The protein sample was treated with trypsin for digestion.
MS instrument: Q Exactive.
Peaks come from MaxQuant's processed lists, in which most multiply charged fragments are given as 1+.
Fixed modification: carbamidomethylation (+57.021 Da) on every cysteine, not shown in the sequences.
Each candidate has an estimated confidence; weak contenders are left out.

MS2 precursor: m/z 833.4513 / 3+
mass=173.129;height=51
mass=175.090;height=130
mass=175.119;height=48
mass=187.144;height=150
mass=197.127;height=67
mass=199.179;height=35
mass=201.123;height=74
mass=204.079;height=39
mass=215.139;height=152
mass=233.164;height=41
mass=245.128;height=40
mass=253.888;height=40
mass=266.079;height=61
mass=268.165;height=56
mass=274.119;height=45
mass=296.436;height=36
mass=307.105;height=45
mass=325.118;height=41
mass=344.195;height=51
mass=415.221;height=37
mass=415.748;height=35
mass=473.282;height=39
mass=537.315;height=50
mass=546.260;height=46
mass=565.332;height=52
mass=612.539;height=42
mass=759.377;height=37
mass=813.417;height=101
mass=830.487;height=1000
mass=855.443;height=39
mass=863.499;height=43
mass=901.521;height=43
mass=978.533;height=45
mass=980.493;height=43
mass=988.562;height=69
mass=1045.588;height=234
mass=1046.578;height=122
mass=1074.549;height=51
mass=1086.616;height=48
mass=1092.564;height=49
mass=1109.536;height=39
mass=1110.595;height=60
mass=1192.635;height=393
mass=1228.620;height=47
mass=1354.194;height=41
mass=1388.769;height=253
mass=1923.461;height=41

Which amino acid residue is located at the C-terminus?
R, arginine.

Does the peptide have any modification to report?
Negative.

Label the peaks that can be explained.
  175.12 y1
  473.28 y4
  830.49 y7
  415.75 y7 2+
  901.52 y8
  988.56 y9
  1045.59 y10
  1192.64 y11
  1388.77 y13
  215.14 b2
  415.22 b4
  546.26 b5
  813.42 b8
  1110.60 b11
  197.13 b2-H2O
  268.17 b3-H2O
  1092.56 b11-H2O
  187.14 a2
  173.13 SL-CO internal
  201.12 SL internal
  245.13 PF internal
  344.20 PVF internal
  565.33 PGLPSL internal

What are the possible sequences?
* TIAEMPGLPSLPVFGSAPFLALNR | 0.99

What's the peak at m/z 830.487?
What appears at m/z 830.487 is y7, namely the last 7 residues (PFLALNR), charge 1+.